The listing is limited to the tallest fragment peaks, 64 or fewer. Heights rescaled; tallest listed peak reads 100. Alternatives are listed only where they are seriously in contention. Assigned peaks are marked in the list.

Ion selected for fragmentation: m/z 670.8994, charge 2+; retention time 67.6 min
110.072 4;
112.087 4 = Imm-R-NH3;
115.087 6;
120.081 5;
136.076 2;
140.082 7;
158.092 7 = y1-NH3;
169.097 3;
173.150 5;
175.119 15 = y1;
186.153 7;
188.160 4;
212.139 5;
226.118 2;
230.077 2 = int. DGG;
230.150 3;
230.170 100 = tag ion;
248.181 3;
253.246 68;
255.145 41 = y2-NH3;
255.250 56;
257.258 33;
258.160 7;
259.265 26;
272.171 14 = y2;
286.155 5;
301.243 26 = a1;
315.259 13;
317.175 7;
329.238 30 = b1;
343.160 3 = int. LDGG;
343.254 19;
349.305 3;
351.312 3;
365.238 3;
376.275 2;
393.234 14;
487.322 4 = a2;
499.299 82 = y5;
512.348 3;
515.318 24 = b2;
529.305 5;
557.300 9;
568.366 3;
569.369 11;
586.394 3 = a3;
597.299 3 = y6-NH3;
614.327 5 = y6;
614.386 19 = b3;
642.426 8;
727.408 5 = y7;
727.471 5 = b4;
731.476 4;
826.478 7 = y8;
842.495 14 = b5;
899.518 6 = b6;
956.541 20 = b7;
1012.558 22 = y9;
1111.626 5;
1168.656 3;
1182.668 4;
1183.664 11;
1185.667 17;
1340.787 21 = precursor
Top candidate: (+229.16)-VWVLDGGLPR
Confidence: 99%
Modified residues: a TMT 6/10/11-plex tag on the N-terminus
Chemical formula: C60[13C]4H102N15[15N]O15
Mass error: +2.0 ppm
Intensity explained: 55%
Protein match: Sulfurtransferase (KIW84_010268, A0A9D4YKE6)
Position in protein: 186-195
Organism: Pisum sativum
Precursor neutral mass: 1339.784 Da
Order not shown by the fragments: none

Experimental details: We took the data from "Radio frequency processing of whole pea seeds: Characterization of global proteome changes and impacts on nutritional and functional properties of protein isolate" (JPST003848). The biological material was derived from Lathyrus oleraceus subsp. oleraceus. The sample: material: seed protein isolate. Proteolytic enzyme: trypsin. For these measurements the instrument was Q Exactive.